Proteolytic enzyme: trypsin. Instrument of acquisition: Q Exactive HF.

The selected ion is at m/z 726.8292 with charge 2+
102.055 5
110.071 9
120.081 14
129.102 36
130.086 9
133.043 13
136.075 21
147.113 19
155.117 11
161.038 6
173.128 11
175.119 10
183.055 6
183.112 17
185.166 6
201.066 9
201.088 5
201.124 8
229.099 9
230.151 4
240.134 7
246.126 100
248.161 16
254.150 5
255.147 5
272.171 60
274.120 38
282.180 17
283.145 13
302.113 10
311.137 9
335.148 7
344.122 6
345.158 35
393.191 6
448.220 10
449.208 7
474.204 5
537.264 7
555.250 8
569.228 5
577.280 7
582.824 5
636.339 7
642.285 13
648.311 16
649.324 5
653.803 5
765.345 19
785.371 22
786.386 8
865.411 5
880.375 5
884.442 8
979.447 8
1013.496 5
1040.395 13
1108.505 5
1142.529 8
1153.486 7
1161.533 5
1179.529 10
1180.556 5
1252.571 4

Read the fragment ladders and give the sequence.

The precursor ion (m/z 726.8292, charge 2+) has a neutral mass of 1451.644 Da.

Beginning at water plus a proton (19.018), read the y ions from the C-terminus:
y1 175.119: +156.101 = R
y2 335.148: +160.029 = C(+57.02)
y4 577.280: +242.132 = a mass that would fit E + L/I, or K + N
y5 648.311: +71.031 = A
y6 785.371: +137.060 = H
y7 884.442: +99.071 = V
y8 1013.496: +129.054 = E
y9 1142.529: +129.033 = E
Delta mass, final y ion to intact peptide (MH+): 310.12 = a mass that would fit F + Y

b series, N-terminal residue first, counted from a proton (1.007):
b2 311.137: +310.130 = a mass that would fit F + Y
b4 569.228: +258.091 = tentatively E + E

Result: {310.130}EEVHA{242.132}C[Carbamidomethyl]R, incomplete where a mass is shown.

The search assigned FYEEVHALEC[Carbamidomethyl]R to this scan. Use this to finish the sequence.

The gap of 310.130 is FY, calculated 310.132.
The gap of 242.132 is LE, calculated 242.127.
The whole peptide comes to 1451.650 Da, against 1451.644 measured.

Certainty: high
Fragment matches:
mz,ion
102.055,immonium E
110.071,immonium H
120.081,immonium F
133.043,immonium C(cam)
136.075,immonium Y
175.119,y1
283.145,a2
311.137,b2
335.148,y2
393.191,y6^2+
569.228,b4
577.280,y4
648.311,y5
785.371,y6
884.442,y7
1013.496,y8
1142.529,y9
Likely also present: VTVIC[Carbamidomethyl]DPNDYEK [z=2] - y1 147.113, b2 201.124, y6 765.345, y7 880.375, y8 1040.395, y9 1153.486